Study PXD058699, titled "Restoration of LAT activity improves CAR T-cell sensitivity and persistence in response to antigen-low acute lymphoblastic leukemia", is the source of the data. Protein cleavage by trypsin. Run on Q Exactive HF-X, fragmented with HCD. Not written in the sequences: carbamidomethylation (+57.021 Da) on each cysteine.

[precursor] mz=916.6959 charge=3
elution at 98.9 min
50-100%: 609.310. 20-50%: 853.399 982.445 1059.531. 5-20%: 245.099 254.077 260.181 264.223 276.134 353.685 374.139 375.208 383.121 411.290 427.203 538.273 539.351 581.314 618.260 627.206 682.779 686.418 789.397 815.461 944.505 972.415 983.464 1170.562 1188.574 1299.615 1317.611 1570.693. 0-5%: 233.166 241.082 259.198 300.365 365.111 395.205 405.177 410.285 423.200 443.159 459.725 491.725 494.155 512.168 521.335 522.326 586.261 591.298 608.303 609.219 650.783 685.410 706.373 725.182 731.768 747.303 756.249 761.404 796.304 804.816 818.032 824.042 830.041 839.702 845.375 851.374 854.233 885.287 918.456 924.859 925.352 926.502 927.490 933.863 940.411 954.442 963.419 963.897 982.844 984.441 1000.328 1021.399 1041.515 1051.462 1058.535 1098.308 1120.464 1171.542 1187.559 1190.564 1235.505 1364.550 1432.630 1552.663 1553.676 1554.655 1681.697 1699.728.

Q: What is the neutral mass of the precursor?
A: Taking the proton mass 1.00728 off the m/z and then multiplying by 3 gives 2747.066 Da.

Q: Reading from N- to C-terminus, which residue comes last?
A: Lysine, symbol K.

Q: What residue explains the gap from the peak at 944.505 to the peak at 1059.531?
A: Gap of 115.026 observed, consistent with residue mass 115.027 for aspartate (D).

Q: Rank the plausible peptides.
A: R(+6.02)PDYAPM(+15.99)ES(+79.97)S(+79.97)DEEDEEFQFIK(+4.03), high, 99%

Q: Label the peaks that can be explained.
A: 260.18 (b2), 264.22 (y2), 276.13 (int(FQ)), 353.69 (b6++), 374.14 (int(PM(+15.99)E)), 375.21 (b3), 405.18 (int(EFQ)), 411.29 (y3), 423.20 (int(FQF)), 427.20 (b7++), 491.73 (b8++), 522.33 (y4-NH3), 538.27 (b4), 539.35 (y4), 581.31 (a5), 591.30 (b5-H2O), 609.31 (b5), 686.42 (y5), 731.77 (b12-H3PO4++), 789.40 (b7-CH4SO), 815.46 (y6), 853.40 (b7), 926.50 (y7-H2O), 944.51 (y7), 954.44 (a8), 982.45 (b8), 982.84 (b16-H3PO4++), 1021.40 (y16-H3PO4++), 1041.52 (y8-H2O), 1051.46 (b9-H3PO4), 1059.53 (y8), 1170.56 (y9-H2O), 1171.54 (y9-NH3), 1188.57 (y9), 1299.62 (y10-H2O), 1317.61 (y10)

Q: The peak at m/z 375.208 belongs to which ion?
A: Assignment for m/z 375.208: b3, i.e. the first 3 residues (RPD), charge 1+.

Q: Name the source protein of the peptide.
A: Microfibrillar-associated protein 1 (MFAP1, P55081), residues 44 to 64.

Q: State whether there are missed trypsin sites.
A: No.